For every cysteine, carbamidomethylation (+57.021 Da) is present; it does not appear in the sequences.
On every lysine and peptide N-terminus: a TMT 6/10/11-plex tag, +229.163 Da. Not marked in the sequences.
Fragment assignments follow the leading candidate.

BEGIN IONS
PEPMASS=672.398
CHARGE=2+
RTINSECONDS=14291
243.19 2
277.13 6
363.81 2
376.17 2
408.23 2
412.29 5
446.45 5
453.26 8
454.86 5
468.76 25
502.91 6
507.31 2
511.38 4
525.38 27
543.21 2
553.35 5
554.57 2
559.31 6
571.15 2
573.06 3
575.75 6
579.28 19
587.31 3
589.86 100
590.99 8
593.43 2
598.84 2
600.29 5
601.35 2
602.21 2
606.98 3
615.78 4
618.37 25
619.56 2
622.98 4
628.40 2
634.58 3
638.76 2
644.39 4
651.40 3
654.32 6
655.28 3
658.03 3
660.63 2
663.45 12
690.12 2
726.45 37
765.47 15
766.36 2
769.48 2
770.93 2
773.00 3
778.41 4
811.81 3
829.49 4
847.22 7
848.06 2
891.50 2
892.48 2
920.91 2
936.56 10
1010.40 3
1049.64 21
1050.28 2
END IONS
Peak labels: y3 408.23, y5 618.37, y6 765.47, b3 579.28, b4 726.45, b6 936.56, b6 2+ 468.76, b7 1049.64, b7 2+ 525.38, b8 2+ 589.86, y2-H2O 277.13, y5-H2O 600.29, precursor-H2O 2+ 663.45, y5-H2O 13C 601.35, y5 13C 619.56, y6 13C 766.36
Candidate: HLVFPLLEF (prob. 99%)
Mods: only the fixed ones; Backbone bonds with an ion: 5 of 8; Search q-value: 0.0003; Measured neutral mass: 1342.781 Da; Residues whose order the peaks leave open: H1-V3, P5-L6

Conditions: The sample is from Rattus norvegicus. The sample: strain: Han Wistar (RjHan:WI); time: 12 weeks on diet; diet: CDAA and CSAA animals mixed in one TMT plex. The enzyme used for digestion was trypsin. MS/MS on Orbitrap Fusion Lumos, fragmentation by CID. Fragment tolerance: 0.5 m/z.